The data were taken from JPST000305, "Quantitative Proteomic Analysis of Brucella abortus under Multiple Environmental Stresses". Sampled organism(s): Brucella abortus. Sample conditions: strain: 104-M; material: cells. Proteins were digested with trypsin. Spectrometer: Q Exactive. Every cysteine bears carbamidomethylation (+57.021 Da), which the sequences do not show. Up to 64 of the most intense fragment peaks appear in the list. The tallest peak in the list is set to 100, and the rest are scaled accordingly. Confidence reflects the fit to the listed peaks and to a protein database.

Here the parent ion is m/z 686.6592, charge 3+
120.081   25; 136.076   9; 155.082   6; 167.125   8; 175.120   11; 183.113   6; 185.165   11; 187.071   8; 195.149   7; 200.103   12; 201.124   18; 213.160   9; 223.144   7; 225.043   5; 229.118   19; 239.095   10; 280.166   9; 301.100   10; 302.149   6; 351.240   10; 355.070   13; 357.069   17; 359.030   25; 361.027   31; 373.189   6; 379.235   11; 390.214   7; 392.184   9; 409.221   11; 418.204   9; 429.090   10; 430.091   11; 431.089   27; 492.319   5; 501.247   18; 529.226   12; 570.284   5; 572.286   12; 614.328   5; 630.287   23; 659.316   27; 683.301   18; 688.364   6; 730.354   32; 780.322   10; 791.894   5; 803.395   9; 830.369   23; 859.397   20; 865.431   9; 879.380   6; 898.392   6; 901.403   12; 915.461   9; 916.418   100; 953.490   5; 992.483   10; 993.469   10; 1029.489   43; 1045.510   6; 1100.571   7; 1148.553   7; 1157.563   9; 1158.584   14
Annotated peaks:
120.081: imm F
136.076: imm Y
155.082: internal-PG
175.120: y1
187.071: internal-GE
200.103: internal-AQ
201.124: a2
229.118: b2
302.149: internal-PGF
373.189: internal-PGFA
409.221: y3
501.247: internal-PGFAQ
529.226: b5
570.284: y10-H2O++
572.286: y4
614.328: internal-PGFAQL
659.316: y5
683.301: b7
730.354: y6
830.369: b8
859.397: y7
901.403: b9
916.418: y8
1029.489: p++
1157.563: y10
First choice: LDQGDPGFAQLGEASYYAR (firm)
Modified residues: none; Calculated monoisotopic mass: 2056.9490 Da; Matched intensity: 53%; Bonds covered: 12 of 18; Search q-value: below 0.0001; Protein's organism: Brucella abortus; Order taken from the database: L1-D2, Q3-D5, P6-G7, Q10-L11, Y17-A18